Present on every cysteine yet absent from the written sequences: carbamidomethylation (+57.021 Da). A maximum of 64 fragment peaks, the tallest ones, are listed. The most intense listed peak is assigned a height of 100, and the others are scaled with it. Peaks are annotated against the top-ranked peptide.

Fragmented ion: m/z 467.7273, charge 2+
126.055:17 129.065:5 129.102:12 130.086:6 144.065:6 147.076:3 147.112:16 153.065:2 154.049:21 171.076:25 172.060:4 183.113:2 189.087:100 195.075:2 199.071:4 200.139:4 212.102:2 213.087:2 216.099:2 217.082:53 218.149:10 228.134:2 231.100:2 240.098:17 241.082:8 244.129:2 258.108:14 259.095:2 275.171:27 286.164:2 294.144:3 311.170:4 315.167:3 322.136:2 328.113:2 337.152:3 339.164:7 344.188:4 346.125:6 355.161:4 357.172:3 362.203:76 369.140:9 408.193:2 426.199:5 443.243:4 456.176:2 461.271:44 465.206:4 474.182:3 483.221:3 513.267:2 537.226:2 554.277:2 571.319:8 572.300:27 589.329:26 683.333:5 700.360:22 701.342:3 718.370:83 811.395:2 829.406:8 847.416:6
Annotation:
189.087 → a2
718.370 → y7
362.203 → y4
217.082 → b2
461.271 → y5
572.300 → y6-NH3
275.171 → y3
589.329 → y6
700.360 → y7-H2O
240.098 → int EQ-H2O
147.112 → y1
258.108 → int EQ
129.102 → y1-H2O
218.149 → y2
571.319 → y6-H2O
829.406 → y8-H2O
847.416 → y8
130.086 → y1-NH3
346.125 → b3
129.065 → int GA
200.139 → y2-H2O
344.188 → y4-H2O
199.071 → b2-H2O
315.167 → int QVS
701.342 → y7-NH3
474.182 → b4
328.113 → b3-H2O
244.129 → int VSG
456.176 → b4-H2O
216.099 → int SGA
228.134 → int QV
286.164 → y6-H2O^2+
Proposed sequence: SEEQVSGAK [99%]
Formula: C37H63N11O17
Monoisotopic mass: 933.4403 Da
Bond coverage: 8 of 8
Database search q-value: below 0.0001
Measured neutral mass: 933.440 Da

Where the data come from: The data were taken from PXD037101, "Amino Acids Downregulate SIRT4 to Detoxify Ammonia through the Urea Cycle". Sample organism: Mus musculus. Proteins were digested with trypsin. The spectra come from Orbitrap Fusion Lumos, and fragmentation was by HCD.